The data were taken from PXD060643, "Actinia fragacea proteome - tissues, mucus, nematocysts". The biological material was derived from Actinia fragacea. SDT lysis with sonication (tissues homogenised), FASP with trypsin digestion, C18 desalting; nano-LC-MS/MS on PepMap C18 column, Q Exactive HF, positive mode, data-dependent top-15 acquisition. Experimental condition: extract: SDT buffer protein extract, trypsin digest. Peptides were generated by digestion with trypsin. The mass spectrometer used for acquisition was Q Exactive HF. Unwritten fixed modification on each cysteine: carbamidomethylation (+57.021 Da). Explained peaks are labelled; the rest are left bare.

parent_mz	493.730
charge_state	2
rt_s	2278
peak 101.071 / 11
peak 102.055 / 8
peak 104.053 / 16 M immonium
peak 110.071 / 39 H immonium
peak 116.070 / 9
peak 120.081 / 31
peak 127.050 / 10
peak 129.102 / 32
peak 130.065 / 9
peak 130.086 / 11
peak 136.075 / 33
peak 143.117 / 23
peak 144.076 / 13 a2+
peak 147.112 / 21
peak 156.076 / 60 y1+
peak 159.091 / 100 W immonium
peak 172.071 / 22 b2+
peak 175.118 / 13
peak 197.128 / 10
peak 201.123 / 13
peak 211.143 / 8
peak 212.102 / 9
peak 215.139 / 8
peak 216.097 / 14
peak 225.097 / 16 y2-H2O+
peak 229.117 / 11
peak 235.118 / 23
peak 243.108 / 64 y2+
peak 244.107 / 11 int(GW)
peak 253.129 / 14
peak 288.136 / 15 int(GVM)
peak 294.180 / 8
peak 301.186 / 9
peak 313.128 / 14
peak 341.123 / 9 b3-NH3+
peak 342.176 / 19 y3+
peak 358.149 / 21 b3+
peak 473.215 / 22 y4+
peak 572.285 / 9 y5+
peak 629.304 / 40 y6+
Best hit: NGWGVMVSH
Estimated confidence: 99%
Mods: none
Elemental formula: C43H63N13O12S
Calculated monoisotopic mass: 985.4440 Da
Share of listed intensity explained: 57%
Cleavages seen: 7 of 8
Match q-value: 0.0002
Protein: Enolase (LOC116297526, A0A6P8I1G4)